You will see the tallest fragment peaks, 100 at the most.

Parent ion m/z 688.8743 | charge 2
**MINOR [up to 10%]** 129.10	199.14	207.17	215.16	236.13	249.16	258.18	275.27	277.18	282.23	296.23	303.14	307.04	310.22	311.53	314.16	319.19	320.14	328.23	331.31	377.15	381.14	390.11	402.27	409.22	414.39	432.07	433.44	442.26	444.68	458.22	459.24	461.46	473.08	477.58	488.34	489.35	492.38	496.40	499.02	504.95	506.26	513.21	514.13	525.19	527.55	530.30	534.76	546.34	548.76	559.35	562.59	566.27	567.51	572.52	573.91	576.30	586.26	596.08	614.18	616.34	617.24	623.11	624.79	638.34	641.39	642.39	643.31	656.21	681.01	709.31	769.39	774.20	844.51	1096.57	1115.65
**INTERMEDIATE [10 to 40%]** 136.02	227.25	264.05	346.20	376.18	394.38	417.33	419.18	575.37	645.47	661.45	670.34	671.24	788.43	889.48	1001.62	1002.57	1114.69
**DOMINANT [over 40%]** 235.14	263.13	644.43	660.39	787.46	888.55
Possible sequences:
#1 VYILTPDSAAAQK (high)
Chemical formula: C62H101N15O20 | Precursor error: -0.5 ppm | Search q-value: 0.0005 | Protein match: Polyribonucleotide nucleotidyltransferase (pnp, B8I2R5) | Location: 596-608 | Precursor neutral mass: 1375.734 Da | Residues whose order the peaks leave open: V1-Y2, P6-D7, Q12-K13
Interpreted peaks: 136.02 imm(Y), 235.14 a2, 258.18 y2-NH3, 263.13 b2, 275.27 y2, 328.23 y3-H2O, 346.20 y3, 376.18 b3, 377.15 b3 isotope, 394.38 y8++, 417.33 y4, 461.46 a4, 488.34 y5, 489.35 b4, 575.37 y6, 576.30 y6 isotope, 787.46 y8, 788.43 y8 isotope, 888.55 y9, 1001.62 y10, 1002.57 y10 isotope, 1114.69 y11, 1115.65 y11 isotope

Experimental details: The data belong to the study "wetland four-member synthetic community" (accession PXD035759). The protease here was trypsin. Acquisition: HCD on LTQ Orbitrap Elite. Fragment tolerance: 0.5 m/z.